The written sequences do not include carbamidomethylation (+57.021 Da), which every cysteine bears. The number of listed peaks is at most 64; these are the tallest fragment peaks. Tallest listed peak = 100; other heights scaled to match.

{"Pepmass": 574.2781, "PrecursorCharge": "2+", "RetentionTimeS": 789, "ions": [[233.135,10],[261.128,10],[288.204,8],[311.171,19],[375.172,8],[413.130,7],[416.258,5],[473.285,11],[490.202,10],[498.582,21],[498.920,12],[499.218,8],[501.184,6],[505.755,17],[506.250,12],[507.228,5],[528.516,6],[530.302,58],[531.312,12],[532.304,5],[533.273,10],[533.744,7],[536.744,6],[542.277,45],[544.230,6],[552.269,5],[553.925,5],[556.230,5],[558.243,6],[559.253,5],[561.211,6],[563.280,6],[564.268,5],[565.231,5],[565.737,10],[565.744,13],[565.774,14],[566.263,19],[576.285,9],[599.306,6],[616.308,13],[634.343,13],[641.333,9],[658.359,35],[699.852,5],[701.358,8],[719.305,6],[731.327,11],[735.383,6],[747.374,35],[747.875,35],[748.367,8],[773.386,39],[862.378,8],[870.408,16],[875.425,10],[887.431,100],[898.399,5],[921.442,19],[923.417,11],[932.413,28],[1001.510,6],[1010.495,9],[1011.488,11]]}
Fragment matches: 233.135 -> a2; 261.128 -> b2; 288.204 -> y2; 311.171 -> b3-CH4SO; 375.172 -> b3; 416.258 -> y3; 473.285 -> y4; 490.202 -> b4; 530.302 -> y5; 542.277 -> p-CH4SO++; 565.774 -> p-NH3++; 641.333 -> y6-NH3; 658.359 -> y6; 773.386 -> y7; 870.408 -> y8-NH3; 887.431 -> y8
Best hit: M[Oxidation]INDQGGQIR
Chance of being right: 0.99
Close rivals: none found
Chemical formula: C45H78N16O17S | Calculated mass: 1146.5452 Da | Precursor error: -3.1 ppm | Matched intensity: 45% | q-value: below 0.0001 | Measured neutral mass: 1146.542 Da | Stretches of unproven order: M1-I2, I9-R10

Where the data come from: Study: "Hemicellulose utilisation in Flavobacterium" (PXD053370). Source species: Flavobacterium sp. F52. Recorded for this sample: strain: DSM2064 (UW101); material: whole cells; medium: minimal A medium with xyloglucan. Proteins were subjected to digestion with trypsin. The experiment used Orbitrap Fusion as its mass spectrometer.